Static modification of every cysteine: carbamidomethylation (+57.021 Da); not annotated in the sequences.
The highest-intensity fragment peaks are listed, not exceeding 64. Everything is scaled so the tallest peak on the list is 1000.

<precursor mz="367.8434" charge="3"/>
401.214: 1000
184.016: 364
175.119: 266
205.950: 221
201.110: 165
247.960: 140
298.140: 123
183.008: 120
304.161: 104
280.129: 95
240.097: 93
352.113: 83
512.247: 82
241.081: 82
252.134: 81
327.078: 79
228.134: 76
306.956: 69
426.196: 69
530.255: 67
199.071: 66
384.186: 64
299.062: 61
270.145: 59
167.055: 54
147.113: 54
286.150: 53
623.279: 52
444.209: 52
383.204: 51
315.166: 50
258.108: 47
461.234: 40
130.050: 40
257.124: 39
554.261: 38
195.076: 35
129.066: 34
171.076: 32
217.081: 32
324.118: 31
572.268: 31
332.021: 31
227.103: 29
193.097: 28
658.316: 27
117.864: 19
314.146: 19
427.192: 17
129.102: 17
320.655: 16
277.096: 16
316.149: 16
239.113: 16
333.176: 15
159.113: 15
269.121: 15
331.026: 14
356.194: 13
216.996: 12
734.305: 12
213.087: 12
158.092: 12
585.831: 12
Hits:
- ESVQQEPER - 99%
Theoretical neutral mass: 1100.5098 Da | Cleavages seen: 7 of 8 | Species: Homo sapiens | Measured neutral mass: 1100.508 Da | Residues whose order the peaks leave open: E1-S2
Assignments:
401.214: 1000 <y3>
184.016: 364 <unknown>
175.119: 266 <y1>
205.950: 221 <unknown>
201.110: 165 <y3++>
247.960: 140 <unknown>
298.140: 123 <b3-H2O>
183.008: 120 <unknown>
304.161: 104 <y2>
280.129: 95 <unknown>
240.097: 93 <int QE-H2O>
352.113: 83 <unknown>
512.247: 82 <y4-H2O>
241.081: 82 <unknown>
252.134: 81 <unknown>
327.078: 79 <unknown>
228.134: 76 <int VQ>
306.956: 69 <unknown>
426.196: 69 <b4-H2O>
530.255: 67 <y4>
199.071: 66 <b2-H2O>
384.186: 64 <y3-NH3>
299.062: 61 <unknown>
270.145: 59 <unknown>
167.055: 54 <unknown>
147.113: 54 <unknown>
286.150: 53 <y2-H2O>
623.279: 52 <unknown>
444.209: 52 <b4>
383.204: 51 <y3-H2O>
315.166: 50 <int SVQ>
258.108: 47 <int QE>
461.234: 40 <unknown>
130.050: 40 <unknown>
257.124: 39 <int QQ>
554.261: 38 <b5-H2O>
195.076: 35 <unknown>
129.066: 34 <unknown>
171.076: 32 <unknown>
217.081: 32 <b2>
324.118: 31 <unknown>
572.268: 31 <b5>
332.021: 31 <unknown>
227.103: 29 <int EP>
193.097: 28 <unknown>
658.316: 27 <y5>
117.864: 19 <unknown>
314.146: 19 <unknown>
427.192: 17 <unknown>
129.102: 17 <unknown>
320.655: 16 <y5-H2O++>
277.096: 16 <unknown>
316.149: 16 <b3>
239.113: 16 <unknown>
333.176: 15 <unknown>
159.113: 15 <unknown>
269.121: 15 <unknown>
331.026: 14 <unknown>
356.194: 13 <int VQQ>
216.996: 12 <unknown>
734.305: 12 <unknown>
213.087: 12 <unknown>
158.092: 12 <y1-NH3>
585.831: 12 <unknown>

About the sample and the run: Biological source: Homo sapiens. Enzymatic digestion was performed using trypsin. Fragmentation type: HCD.